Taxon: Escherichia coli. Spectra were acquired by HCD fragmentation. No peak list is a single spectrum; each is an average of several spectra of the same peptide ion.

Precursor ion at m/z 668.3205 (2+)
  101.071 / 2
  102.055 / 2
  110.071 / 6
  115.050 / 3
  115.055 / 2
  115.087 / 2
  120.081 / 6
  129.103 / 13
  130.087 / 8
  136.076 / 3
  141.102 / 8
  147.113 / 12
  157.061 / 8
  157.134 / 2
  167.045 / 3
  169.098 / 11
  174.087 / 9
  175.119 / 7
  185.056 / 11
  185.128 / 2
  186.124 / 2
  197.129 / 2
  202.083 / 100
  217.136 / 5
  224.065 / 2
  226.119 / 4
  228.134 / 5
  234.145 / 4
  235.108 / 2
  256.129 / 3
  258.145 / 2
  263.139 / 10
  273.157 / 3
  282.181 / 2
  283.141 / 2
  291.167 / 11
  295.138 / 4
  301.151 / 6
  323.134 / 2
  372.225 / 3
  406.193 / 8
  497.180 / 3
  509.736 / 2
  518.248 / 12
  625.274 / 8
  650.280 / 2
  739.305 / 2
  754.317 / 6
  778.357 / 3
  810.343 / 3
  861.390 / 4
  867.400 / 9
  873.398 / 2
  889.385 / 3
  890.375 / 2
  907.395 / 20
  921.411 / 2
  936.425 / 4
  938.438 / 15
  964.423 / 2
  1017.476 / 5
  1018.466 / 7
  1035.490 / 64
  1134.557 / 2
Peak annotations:
- imm Q, 101.071
- y1-18, 129.103
- y1-17, 130.087
- internal PA-28, 141.102
- y1, 147.113
- internal AL-28, 157.134
- internal PA, 169.098
- a2, 174.087
- b2-17, 185.056
- internal AL, 185.128
- internal VP, 197.129
- b2, 202.083
- internal PQ, 226.119
- y2-17, 258.145
- a3, 273.157
- internal PAL, 282.181
- b3-18, 283.141
- b3, 301.151
- y3, 372.225
- y9-17^2, 509.736
- y9^2, 518.248
- y6, 754.317
- y7, 867.400
- y8-17, 921.411
- a9, 936.425
- y8, 938.438
- b9, 964.423
- y9-18, 1017.476
- y9-17, 1018.466
- y9, 1035.490
- y10, 1134.557
Peptide matches:
1) SNVPALEAC(+57.02)PQK with a sodium ion in place of a proton (+21.982 Da) (unlocalised) | very high, 99%
Protein: Small ribosomal subunit protein uS12 (rpsL, P0A7S3); Residues: 19-30